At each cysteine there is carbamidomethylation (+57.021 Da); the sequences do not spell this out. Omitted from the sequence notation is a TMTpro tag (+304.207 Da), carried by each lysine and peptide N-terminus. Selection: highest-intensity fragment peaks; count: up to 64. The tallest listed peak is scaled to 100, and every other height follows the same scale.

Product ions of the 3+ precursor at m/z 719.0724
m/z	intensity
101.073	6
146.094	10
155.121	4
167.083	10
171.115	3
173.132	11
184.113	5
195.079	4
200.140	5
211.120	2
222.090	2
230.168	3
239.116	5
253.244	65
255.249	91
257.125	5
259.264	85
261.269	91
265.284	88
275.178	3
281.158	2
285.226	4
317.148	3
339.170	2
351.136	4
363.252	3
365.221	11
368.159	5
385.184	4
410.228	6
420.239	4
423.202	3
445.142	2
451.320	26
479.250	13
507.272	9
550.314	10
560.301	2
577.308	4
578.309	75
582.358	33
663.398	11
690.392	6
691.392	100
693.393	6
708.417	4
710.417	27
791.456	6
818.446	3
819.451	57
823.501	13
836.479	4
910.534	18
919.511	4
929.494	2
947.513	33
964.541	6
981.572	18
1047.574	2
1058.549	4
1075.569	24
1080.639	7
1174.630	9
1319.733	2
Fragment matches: 257.13 [internal QQ] | 385.18 [internal QQQ] | 420.24 [b(1)] | 451.32 [y(1)] | 507.27 [b(2)] | 550.31 [a(3)] | 560.30 [b(3)-H2O] | 578.31 [b(3)] | 582.36 [y(2)] | 663.40 [a(4)] | 691.39 [b(4)] | 693.39 [y(3)-NH3] | 710.42 [y(3)] | 791.46 [a(5)] | 819.45 [b(5)] | 823.50 [y(4)] | 910.53 [y(5)] | 919.51 [a(6)] | 929.49 [b(6)-H2O] | 947.51 [b(6)] | 964.54 [y(6)-NH3] | 981.57 [y(6)] | 1047.57 [a(7)] | 1058.55 [b(7)-NH3] | 1075.57 [b(7)] | 1080.64 [y(7)] | 1174.63 [b(8)] | 1319.73 [y(9)-NH3]
Best candidate: DSAIQQQVASLQMK
Estimated confidence: 0.99
Next best: none
PTMs: only the fixed ones; Molecular formula: C80[13C]14H161N21[15N]4O29S; Theoretical neutral mass: 2154.1964 Da; Matched intensity: 47%; Bonds covered: 13 of 13; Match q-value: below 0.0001; Precursor neutral mass: 2154.195 Da; Residues the ladder does not order: none

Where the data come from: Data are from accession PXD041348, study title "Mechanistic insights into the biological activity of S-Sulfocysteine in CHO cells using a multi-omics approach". The sample analysed here came from Cricetulus griseus. Sample details: run type: fraction series; strain: CHO-K1 GS; material: cells; extract: tryptic peptides, high pH reversed-phase fraction; fraction: fraction 3. Digested with trypsin. MS/MS acquired on timsTOF Pro.